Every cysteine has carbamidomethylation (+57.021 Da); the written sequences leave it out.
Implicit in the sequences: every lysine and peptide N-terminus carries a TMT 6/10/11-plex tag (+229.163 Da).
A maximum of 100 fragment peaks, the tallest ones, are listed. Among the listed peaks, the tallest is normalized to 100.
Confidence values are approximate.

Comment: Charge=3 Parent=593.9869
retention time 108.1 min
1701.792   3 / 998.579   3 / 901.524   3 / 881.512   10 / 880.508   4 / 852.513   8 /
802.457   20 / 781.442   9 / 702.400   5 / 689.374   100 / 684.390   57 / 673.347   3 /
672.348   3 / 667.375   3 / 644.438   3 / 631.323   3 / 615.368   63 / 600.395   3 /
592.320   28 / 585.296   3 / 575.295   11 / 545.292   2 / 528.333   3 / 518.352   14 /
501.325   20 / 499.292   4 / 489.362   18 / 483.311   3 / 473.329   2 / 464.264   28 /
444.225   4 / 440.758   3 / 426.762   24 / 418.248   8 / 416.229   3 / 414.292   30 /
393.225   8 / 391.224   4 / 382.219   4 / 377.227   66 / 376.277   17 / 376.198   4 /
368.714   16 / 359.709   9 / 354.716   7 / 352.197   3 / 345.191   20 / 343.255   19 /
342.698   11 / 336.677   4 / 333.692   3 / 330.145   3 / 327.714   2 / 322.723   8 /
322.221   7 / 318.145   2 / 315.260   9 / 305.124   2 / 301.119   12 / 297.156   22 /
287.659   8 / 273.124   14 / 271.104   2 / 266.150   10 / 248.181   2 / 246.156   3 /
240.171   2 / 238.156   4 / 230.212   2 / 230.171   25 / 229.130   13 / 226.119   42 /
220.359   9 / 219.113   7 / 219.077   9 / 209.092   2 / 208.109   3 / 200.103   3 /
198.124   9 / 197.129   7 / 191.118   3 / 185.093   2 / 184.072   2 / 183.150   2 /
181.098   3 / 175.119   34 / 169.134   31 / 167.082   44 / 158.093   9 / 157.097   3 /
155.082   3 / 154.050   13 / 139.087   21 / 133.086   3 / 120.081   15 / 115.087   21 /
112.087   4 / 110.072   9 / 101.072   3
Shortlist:
  LASNS(ph)PVLPQAFAR 99%
Mods: phosphorylation on S5
Calculated monoisotopic mass: 1778.9283 Da
Error: +5.9 ppm
Bond coverage: 13 of 13
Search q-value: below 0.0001
Protein: 26S proteasome non-ATPase regulatory subunit 9 (Psmd9, Q9CR00)
Protein positions: 124-137
Organism: Mus musculus
Assigned peaks: 175.119 = y1, 246.156 = y2, 393.225 = y3, 464.264 = y4, 592.320 = y5, 689.374 = y6, 345.191 = y6(2+), 802.457 = y7, 901.524 = y8, 998.579 = y9, 343.255 = b1, 414.292 = b2, 501.325 = b3, 615.368 = b4, 158.093 = y1-17, 229.130 = y2-17, 376.198 = y3-17, 575.295 = y5-17, 672.348 = y6-17, 336.677 = y6-17(2+), 483.311 = b3-18, 684.390 = b5-98, 781.442 = b6-98, 880.508 = b7-98, 315.260 = a1, 473.329 = a3, 169.134 = PV-28 internal, 191.118 = AF-28 internal, 197.129 = PV internal, 198.124 = PQ-28 internal, 200.103 = QA internal, 219.113 = AF internal, 226.119 = PQ internal, 297.156 = PQA internal, 444.225 = PQAF internal, 101.072 = Q immonium, 112.087 = R-17 immonium, 120.081 = F immonium, 230.171 = cleaved tag

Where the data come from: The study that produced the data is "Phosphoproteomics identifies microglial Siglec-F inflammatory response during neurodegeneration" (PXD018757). The material is from Mus musculus. Experimental condition: method: TMT labelled, phosphopeptide enrichment, LC-MS/MS. Protein cleavage by trypsin. Fragmentation used: HCD.